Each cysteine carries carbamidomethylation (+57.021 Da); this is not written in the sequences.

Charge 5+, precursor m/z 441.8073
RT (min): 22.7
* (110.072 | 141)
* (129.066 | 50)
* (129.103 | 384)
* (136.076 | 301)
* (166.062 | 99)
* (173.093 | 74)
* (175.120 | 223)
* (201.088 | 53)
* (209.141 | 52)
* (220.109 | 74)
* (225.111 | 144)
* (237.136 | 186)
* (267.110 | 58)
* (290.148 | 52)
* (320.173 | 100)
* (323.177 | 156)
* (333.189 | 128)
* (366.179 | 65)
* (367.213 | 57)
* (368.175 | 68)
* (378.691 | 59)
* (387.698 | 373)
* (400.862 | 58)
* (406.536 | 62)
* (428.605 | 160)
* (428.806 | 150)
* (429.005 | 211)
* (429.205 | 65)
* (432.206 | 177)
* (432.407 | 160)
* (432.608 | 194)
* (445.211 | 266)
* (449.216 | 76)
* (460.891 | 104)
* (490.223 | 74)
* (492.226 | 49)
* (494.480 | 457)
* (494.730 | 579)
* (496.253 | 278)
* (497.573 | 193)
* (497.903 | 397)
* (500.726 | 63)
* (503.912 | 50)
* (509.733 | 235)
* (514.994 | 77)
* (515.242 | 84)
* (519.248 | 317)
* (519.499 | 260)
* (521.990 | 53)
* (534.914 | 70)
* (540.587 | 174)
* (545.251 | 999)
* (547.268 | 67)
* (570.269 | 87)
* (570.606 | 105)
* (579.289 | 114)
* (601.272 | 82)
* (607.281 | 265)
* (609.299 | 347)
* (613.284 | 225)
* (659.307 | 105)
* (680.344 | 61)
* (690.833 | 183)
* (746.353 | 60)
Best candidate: MVHEAEQYKAEDEAQRDR - near certain
Mods: none
Calculated monoisotopic mass: 2203.9916 Da
Matched intensity: 39%
Bonds covered: 11 of 17
Protein match: Heat shock 70 kDa protein 6 (HSPA6, P17066)
Position in protein: 520-537
Organism: Homo sapiens
Neutral mass: 2204.000 Da
Interpreted peaks:
Imm-H: 110.072
Imm-Y: 136.076
y1: 175.120
y2: 290.148
y5 2+: 323.177
internal-VHE: 366.179
b3: 368.175
y6-H2O 2+: 378.691
y6 2+: 387.698
y10 3+: 406.536
y7 2+: 445.211
y11 3+: 460.891
y8-H2O 2+: 500.726
y8 2+: 509.733
y9 2+: 545.251
y14 3+: 570.269
y14 3+ M+1: 570.606
y10 2+: 609.299
y15 3+: 613.284
y11 2+: 690.833
y12-NH3 2+: 746.353

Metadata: This one is from Homo sapiens. The sample was digested using trypsin. Fragmentation: HCD.